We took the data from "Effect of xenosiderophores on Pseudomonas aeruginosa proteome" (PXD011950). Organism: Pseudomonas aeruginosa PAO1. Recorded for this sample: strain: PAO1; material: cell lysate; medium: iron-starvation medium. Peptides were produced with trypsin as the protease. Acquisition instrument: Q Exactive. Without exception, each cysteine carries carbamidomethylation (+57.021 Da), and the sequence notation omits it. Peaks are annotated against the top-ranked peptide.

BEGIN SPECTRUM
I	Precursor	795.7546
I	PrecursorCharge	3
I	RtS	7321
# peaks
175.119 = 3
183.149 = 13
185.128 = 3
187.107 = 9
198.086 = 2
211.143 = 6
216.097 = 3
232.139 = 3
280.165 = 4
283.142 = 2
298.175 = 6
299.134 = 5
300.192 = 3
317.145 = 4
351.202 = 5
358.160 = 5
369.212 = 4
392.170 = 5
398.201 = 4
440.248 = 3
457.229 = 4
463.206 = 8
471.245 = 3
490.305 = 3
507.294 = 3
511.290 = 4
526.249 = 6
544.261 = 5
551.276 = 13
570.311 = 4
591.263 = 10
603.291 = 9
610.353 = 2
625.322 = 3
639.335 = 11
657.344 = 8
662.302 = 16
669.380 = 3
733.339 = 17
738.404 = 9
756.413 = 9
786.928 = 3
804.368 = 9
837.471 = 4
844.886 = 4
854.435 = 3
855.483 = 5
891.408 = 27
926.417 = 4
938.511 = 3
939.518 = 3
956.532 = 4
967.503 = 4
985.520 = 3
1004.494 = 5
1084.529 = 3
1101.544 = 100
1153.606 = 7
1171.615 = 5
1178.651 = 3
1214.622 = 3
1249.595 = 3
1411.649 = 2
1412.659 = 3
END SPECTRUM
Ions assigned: 175.119 -> y1 +R, 232.139 -> y2 +G, 392.170 -> y3 +C, 463.206 -> y4 +A, 591.263 -> y5 +Q, 662.302 -> y6 +A, 733.339 -> y7 +A, 804.368 -> y8 +A, 891.408 -> y9 +S, 1004.494 -> y10 +L, 1101.544 -> y11 +P, 551.276 -> y11²⁺, 1214.622 -> y12 +I, 187.107 -> b2 +SV, 300.192 -> b3 +L, 544.261 -> b5 +DE, 657.344 -> b6 +L, 756.413 -> b7 +V, 855.483 -> b8 +V, 956.532 -> b9 +T, 1171.615 -> b11 +NT, 1084.529 -> y11-NH3, 526.249 -> b5-H2O, 639.335 -> b6-H2O, 738.404 -> b7-H2O, 837.471 -> b8-H2O, 938.511 -> b9-H2O, 1153.606 -> b11-H2O, 183.149 -> internal IP-CO, 198.086 -> internal TN-H2O, 211.143 -> internal IP, 216.097 -> internal TN, 280.165 -> internal PLS-H2O, 298.175 -> internal PLS, 299.134 -> internal TNT-H2O, 317.145 -> internal TNT, 358.160 -> internal LDE, 369.212 -> internal PLSA, 440.248 -> internal PLSAA, 457.229 -> internal VLDE, 471.245 -> internal LDEL
Shortlist: {"SVLDELVVTNTIPLSAAAQACGR": "secure, 99%"}
Modifications: only the fixed ones | Precursor mass error: +2.1 ppm | Matched intensity: 82% | Cleavages seen: 19 of 22 | Protein: Ribose-phosphate pyrophosphokinase (prs, Q9HVC5) | Location: 263-285 | Observed mass: 2384.242 Da | Order taken from the database: S1-V2, D4-E5, N10-T11